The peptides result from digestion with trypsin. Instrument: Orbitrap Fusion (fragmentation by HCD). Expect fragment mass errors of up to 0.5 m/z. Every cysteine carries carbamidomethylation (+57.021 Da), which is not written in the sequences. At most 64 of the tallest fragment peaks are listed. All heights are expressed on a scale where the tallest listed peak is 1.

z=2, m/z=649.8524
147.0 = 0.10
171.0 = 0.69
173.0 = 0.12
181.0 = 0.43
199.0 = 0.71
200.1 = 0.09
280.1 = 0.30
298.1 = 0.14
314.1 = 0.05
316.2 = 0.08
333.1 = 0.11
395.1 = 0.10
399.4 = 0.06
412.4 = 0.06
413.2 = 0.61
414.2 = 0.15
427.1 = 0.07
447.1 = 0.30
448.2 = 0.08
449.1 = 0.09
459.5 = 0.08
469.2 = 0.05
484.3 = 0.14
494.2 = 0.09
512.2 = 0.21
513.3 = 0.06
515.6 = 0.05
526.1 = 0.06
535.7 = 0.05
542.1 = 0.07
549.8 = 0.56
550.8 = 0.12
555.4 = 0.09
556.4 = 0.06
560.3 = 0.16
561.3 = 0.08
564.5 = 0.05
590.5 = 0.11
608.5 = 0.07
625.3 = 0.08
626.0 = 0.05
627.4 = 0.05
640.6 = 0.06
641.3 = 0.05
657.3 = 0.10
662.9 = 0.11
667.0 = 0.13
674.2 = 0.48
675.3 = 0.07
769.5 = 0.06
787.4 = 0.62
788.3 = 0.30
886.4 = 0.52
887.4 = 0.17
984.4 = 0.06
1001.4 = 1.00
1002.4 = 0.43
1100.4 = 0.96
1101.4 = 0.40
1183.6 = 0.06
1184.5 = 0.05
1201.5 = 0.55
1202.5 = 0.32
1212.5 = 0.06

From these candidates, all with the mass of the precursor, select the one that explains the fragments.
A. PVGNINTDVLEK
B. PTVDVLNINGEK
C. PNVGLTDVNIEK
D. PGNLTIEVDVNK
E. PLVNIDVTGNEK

B, sequence PTVDVLNINGEK. Matched b and y ions by option: 2 for A, 16 for B, 2 for C, 4 for D and 3 for E.

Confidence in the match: 0.99
Fragment ions: {"147.0": "y1", "171.0": "a2", "181.0": "b2-H2O", "199.0": "b2", "280.1": "b3-H2O", "298.1": "b3", "316.2": "y3-NH3", "333.1": "y3", "395.1": "b4-H2O", "413.2": "b4", "414.2": "b4+i", "447.1": "y4", "448.2": "y4+i", "484.3": "a5", "494.2": "b5-H2O", "512.2": "b5", "513.3": "b5+i", "560.3": "y5", "625.3": "b6", "657.3": "y6-NH3", "674.2": "y6", "675.3": "y6+i", "787.4": "y7", "788.3": "y7+i", "886.4": "y8", "887.4": "y8+i", "984.4": "y9-NH3", "1001.4": "y9", "1002.4": "y9+i", "1100.4": "y10", "1101.4": "y10+i", "1183.6": "y11-H2O", "1201.5": "y11", "1202.5": "y11+i"}